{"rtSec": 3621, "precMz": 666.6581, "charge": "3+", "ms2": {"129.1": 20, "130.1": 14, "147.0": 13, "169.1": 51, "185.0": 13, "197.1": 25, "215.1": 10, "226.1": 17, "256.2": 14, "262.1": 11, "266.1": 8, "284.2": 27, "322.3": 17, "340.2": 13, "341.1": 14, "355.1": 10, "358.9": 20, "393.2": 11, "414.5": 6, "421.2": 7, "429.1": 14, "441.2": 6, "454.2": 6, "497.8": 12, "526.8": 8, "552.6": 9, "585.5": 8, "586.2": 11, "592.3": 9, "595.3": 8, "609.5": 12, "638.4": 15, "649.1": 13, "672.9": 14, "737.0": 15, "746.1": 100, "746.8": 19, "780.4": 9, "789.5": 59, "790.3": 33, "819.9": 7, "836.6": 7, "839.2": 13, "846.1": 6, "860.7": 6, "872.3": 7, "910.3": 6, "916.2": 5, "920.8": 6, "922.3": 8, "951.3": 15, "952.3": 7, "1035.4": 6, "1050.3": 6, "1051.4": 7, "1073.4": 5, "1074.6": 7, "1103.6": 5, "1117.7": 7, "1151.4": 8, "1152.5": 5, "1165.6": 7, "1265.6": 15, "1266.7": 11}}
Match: (pyro)-QLPVSPQNTVSVRCDEDK
Reliability: confident
Next best: none found
Theoretical neutral mass: 1996.9524 Da; Precursor mass error: +0.0 ppm; Bonds covered: 10 of 17; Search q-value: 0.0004; Measured neutral mass: 1996.952 Da
Matched peaks: 129.1 (y1-H2O) | 147.0 (y1) | 197.1 (a2) | 262.1 (y2) | 322.3 (b3) | 393.2 (a4) | 421.2 (b4) | 497.8 (y13^3+) | 526.8 (y14^3+) | 592.3 (y16^3+ or y5-NH3) | 737.0 (y13-H2O^2+) | 746.1 (y13^2+) | 746.8 (b14^2+) | 780.4 (y14-H2O^2+) | 789.5 (y14^2+) | 839.2 (y15^2+) | 951.3 (y8) | 952.3 (y8 isotope) | 1050.3 (y9) | 1151.4 (y10) | 1152.5 (y10 isotope) | 1265.6 (y11) | 1266.7 (y11 isotope)

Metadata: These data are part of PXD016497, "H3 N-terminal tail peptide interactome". The sample comes from Xenopus laevis. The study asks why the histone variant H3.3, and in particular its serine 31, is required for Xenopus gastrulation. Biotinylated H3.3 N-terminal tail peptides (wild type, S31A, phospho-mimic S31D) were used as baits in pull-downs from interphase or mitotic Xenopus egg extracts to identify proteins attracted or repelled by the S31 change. Experimental condition: material: egg extract; extract: biotinylated H3.3 N-terminal tail peptide pull-down, streptavidin beads. Digestion of the proteins employed trypsin. Instrument: Orbitrap Fusion (fragmentation by HCD). Fragment m/z values are accurate only to about 0.5.